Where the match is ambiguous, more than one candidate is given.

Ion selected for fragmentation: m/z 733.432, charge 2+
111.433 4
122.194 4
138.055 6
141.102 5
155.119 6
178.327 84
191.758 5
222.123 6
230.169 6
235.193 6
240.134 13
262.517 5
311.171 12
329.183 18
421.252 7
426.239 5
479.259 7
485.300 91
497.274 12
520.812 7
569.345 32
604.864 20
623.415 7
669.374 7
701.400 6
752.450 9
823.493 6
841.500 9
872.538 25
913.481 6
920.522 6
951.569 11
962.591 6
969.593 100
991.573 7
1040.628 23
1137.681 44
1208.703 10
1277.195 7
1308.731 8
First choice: TGAVPALIRQNGIR (prob. 30%)
Measured neutral mass: 1464.849 Da
Assigned peaks: b4-H2O 311.17; b4 329.18; b5 426.24; b6-H2O 479.26; y8²⁺ 485.30; b6 497.27; y9²⁺ 520.81; y10²⁺ 569.35; y8 969.59; y9 1040.63; y10 1137.68

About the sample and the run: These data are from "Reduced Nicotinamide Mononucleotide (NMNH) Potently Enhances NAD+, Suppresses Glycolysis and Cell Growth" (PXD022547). The sample comes from Homo sapiens. Experimental condition: material: cultured cells. The protease used was trypsin. For these measurements the instrument was Orbitrap Fusion Lumos and fragmentation was done by HCD.